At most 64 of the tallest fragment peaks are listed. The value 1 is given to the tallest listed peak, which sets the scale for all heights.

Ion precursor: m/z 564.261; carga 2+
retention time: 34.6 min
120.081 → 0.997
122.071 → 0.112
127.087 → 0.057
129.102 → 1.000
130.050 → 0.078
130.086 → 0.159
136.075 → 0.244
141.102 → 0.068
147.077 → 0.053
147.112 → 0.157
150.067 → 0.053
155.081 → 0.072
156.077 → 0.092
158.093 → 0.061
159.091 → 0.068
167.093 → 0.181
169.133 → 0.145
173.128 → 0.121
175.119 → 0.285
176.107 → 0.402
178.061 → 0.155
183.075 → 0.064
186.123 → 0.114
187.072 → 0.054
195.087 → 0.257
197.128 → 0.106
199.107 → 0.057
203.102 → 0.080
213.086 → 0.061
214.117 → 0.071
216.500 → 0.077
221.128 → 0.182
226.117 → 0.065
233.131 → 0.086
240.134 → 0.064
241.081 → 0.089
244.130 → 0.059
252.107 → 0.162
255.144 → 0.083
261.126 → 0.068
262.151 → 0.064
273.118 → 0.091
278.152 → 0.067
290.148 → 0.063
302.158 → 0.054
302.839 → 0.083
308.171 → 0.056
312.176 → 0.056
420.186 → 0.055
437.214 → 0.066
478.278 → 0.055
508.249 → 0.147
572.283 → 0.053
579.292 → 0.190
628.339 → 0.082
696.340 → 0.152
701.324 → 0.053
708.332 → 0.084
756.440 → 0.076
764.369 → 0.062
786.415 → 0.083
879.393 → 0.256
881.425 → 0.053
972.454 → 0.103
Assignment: FTGNEAAFRD
Certainty: fairly high, 90%
Also possible: none
Mods: none
Explained intensity: 26%
Backbone bonds with an ion: 6 of 9
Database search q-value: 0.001
Cleavage: one end was not made by the enzyme
Order not fixed by the main ion series: F1-T2, G3-N4, R9-D10
Ion assignments: 120.081 -> imm. F; 221.128 -> a2; 273.118 -> y2-NH3; 278.152 -> a3; 290.148 -> y2; 420.186 -> b4; 437.214 -> y3; 508.249 -> y4; 579.292 -> y5; 708.332 -> y6; 879.393 -> y8

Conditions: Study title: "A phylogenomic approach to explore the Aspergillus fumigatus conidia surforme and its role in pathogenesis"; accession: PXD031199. enzyme=trypsin. These spectra were measured on Q Exactive HF.